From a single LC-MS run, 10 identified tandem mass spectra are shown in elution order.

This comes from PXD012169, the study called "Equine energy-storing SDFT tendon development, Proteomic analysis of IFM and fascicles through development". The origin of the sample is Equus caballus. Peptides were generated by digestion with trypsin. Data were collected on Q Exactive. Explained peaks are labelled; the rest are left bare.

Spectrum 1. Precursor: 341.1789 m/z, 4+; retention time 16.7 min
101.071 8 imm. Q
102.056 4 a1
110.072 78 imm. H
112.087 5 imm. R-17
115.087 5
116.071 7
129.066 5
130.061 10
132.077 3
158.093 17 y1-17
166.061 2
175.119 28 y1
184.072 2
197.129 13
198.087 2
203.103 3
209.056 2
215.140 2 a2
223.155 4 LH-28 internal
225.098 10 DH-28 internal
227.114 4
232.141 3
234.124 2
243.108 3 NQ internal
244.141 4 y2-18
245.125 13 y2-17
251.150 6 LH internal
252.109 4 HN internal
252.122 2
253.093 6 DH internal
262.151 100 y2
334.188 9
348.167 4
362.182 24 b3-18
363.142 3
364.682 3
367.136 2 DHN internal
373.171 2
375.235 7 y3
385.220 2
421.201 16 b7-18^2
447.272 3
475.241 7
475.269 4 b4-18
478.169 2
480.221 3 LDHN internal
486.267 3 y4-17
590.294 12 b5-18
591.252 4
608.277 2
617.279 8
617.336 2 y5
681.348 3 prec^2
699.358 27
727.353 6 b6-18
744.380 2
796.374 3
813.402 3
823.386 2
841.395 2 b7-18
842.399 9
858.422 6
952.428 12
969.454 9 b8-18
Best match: ELHLDHNQISR
Estimated probability: 90%
Other candidates: none
Mass error: +1.3 ppm

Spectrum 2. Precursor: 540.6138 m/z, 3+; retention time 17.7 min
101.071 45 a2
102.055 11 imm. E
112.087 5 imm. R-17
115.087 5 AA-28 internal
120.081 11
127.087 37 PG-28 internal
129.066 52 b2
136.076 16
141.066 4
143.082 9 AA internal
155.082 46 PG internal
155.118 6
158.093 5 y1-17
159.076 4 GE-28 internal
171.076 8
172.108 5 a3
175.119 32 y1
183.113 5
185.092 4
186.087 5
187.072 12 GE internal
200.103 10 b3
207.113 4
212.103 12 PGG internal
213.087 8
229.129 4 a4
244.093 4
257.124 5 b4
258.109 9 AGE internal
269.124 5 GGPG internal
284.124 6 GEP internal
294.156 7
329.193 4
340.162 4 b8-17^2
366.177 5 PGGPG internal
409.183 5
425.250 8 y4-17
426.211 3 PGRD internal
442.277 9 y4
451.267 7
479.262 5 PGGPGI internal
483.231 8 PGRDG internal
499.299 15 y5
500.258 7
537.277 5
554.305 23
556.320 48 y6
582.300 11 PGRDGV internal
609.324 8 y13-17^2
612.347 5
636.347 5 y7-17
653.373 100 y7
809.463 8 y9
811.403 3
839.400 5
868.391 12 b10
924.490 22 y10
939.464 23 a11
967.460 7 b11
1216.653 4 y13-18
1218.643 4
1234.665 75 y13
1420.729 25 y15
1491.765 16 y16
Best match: GAAGEPGRDGVPGGPGIR
Estimated probability: 99%
Other candidates: none
Mass error: +1.2 ppm

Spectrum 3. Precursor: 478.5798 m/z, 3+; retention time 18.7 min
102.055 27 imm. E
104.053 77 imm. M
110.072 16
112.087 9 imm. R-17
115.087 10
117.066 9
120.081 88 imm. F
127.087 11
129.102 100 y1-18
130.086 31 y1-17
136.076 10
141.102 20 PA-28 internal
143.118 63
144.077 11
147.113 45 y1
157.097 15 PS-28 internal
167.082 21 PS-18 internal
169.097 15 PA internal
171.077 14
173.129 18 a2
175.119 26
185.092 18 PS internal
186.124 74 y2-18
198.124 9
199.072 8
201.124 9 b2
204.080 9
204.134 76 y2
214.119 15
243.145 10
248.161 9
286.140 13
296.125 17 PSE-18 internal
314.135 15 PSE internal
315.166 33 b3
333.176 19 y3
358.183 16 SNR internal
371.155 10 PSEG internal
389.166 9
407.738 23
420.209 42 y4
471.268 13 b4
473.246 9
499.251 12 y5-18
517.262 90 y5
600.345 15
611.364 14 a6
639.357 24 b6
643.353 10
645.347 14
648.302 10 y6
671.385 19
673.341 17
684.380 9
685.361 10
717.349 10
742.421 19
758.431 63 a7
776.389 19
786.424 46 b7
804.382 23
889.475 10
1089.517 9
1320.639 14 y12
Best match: LSNRPAFMPSEGK
Estimated probability: 85%
Other candidates: ISNRPAFMPSEGK 15%
Mass error: +3.0 ppm

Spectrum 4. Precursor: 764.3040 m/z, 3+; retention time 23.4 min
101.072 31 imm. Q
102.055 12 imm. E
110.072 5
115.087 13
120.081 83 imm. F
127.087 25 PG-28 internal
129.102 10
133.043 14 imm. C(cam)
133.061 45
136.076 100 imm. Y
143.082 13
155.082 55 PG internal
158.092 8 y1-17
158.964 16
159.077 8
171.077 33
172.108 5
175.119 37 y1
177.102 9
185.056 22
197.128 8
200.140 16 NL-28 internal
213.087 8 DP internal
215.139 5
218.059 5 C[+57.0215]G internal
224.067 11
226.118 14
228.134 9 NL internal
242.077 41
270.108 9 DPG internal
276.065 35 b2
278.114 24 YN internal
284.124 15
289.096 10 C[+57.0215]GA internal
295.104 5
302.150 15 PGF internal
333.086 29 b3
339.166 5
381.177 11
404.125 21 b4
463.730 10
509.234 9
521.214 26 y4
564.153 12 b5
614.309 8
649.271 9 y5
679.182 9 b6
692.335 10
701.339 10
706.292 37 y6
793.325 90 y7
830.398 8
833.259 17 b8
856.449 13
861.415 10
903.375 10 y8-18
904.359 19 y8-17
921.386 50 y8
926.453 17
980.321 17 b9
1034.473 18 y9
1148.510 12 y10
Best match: DC[+57.0215]GAC[+57.0215]DPGFYNLQSGQGC[+57.0215]ER
Estimated probability: 99%
Other candidates: none
Mass error: +2.8 ppm

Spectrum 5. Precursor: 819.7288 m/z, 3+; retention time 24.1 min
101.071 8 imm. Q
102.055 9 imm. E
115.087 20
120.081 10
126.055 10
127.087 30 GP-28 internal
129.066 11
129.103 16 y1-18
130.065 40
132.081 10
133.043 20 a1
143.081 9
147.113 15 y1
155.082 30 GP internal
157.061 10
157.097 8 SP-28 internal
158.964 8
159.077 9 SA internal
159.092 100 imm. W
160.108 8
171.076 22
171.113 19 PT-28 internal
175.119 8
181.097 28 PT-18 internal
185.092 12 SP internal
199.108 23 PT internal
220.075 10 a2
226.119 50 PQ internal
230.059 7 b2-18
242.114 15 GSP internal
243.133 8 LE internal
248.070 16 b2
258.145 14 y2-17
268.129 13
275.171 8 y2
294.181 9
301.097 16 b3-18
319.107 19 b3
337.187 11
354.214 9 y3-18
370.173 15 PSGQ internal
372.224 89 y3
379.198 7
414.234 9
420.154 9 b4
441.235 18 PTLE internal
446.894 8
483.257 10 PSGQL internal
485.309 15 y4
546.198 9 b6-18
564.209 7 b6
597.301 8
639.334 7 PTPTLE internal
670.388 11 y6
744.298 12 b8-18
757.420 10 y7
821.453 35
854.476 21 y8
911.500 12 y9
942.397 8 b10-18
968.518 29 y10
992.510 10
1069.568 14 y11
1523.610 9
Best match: C[+57.0215]SATGSPTPTLEWTGGPSGQLPQK
Estimated probability: 99%
Other candidates: none
Mass error: +0.2 ppm

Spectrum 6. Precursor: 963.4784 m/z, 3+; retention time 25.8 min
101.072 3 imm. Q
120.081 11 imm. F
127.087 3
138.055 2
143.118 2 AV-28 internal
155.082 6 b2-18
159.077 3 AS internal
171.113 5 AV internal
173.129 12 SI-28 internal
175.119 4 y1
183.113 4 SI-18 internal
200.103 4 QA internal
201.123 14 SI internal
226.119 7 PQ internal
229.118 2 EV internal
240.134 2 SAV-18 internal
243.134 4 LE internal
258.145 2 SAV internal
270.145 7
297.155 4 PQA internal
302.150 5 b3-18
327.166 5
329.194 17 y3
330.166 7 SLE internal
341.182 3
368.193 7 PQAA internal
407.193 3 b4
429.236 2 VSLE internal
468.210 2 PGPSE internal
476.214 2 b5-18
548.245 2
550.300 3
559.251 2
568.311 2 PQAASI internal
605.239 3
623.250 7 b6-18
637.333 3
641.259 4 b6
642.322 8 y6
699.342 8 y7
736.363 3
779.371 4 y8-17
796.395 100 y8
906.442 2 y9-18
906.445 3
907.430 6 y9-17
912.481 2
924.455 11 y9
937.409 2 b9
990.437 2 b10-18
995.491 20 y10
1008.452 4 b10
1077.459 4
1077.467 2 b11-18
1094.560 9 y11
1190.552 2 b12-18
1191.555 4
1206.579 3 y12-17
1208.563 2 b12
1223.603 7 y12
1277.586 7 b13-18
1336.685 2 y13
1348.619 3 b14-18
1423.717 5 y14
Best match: ATFSSM[+15.9949]PQAASISAVSLEVAQPGPSEGPR
Estimated probability: 99%
Other candidates: none
Mass error: +3.9 ppm

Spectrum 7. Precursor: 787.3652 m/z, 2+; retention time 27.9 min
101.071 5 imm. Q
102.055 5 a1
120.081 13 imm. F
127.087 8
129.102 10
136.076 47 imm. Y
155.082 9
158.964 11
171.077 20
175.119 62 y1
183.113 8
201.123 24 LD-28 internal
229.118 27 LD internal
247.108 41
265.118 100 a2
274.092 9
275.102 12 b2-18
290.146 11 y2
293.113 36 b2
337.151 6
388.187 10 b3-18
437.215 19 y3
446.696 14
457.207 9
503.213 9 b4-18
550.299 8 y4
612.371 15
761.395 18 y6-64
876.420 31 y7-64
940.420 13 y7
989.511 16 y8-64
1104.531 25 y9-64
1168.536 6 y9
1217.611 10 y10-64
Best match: EYLDIDQM[+15.9949]IFDR
Estimated probability: 99%
Other candidates: none
Mass error: +1.8 ppm

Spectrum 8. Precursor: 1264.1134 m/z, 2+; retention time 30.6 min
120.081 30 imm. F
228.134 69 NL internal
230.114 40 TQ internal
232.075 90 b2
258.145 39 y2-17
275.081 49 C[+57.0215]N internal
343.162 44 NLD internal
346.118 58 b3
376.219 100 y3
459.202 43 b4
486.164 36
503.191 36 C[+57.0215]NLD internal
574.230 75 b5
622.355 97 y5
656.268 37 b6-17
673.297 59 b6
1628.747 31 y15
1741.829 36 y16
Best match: AC[+57.0215]NLDVILGFDGSSDQNVFVTQK
Estimated probability: 90%
Other candidates: none
Mass error: +2.4 ppm

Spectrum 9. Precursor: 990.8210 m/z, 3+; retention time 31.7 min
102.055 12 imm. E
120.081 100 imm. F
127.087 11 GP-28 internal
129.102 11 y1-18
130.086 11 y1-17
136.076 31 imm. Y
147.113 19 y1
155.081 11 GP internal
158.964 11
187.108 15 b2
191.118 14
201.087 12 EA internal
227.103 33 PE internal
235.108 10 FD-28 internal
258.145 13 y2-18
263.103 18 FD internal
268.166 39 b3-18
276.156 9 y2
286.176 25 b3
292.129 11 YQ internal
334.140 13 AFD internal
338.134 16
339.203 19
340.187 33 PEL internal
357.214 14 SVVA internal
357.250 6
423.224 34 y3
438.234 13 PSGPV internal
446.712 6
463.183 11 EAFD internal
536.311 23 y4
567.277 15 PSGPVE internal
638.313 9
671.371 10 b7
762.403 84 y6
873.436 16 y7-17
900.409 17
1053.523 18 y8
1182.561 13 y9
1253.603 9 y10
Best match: VSVVANTPSGPVEAFDFAEYQPELFEK
Estimated probability: 90%
Other candidates: none
Mass error: +2.6 ppm

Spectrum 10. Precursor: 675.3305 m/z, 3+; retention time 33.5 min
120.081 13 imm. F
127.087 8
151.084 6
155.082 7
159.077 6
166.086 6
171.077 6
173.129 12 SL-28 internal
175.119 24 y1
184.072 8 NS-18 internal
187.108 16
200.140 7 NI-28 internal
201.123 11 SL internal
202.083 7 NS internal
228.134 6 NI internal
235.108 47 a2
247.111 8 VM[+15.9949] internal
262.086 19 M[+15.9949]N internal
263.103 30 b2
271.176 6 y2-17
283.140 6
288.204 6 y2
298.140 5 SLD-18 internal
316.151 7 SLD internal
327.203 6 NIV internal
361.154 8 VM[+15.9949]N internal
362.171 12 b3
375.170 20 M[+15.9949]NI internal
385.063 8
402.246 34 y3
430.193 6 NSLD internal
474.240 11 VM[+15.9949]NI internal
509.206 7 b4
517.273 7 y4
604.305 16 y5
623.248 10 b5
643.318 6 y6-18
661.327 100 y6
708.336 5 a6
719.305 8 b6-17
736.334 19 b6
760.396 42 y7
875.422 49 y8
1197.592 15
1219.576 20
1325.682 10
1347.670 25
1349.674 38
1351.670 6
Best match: DFVM[+15.9949]NIVNSLDVGSDNIR
Estimated probability: 99%
Other candidates: none
Mass error: +0.8 ppm